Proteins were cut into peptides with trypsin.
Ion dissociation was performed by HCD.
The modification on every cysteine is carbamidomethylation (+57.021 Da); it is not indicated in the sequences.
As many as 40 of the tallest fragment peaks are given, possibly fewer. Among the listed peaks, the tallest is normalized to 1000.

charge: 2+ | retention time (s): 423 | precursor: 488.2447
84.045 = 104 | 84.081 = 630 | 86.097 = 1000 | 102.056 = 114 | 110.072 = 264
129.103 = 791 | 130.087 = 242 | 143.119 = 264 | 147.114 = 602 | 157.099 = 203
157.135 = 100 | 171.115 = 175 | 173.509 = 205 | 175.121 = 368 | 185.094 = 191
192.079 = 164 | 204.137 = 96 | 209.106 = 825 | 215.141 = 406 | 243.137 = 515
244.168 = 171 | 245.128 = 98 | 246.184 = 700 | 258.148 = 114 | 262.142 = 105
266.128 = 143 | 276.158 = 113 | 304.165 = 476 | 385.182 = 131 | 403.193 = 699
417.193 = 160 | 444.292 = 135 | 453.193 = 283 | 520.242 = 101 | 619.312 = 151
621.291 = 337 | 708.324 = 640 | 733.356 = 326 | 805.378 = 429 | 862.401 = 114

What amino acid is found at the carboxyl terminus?
Arginine [R].

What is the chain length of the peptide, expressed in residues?
The peptide is 9 residues long.

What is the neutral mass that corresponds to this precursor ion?
974.475 Da, obtained as 2 × (m/z − 1.00728).

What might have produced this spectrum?
VAPSTTDER
Assignment confidence: confident, 99%
Not ruled out: none

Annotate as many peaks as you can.
403.193,y_7^2+
708.324,y_6
304.165,y_2
805.378,y_7
175.121,y_1
621.291,y_5
143.119,a_2
171.115,b_2
102.056,imm. E
84.045,imm. E-H2O
520.242,y_4

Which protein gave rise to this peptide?
Tryptophan synthase (TRP5, P00931), residues 155 to 163.

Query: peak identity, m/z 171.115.
The peak at m/z 171.115 is the ion b_2, which here means the first 2 residues (VA), charge 1+.

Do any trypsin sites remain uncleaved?
None.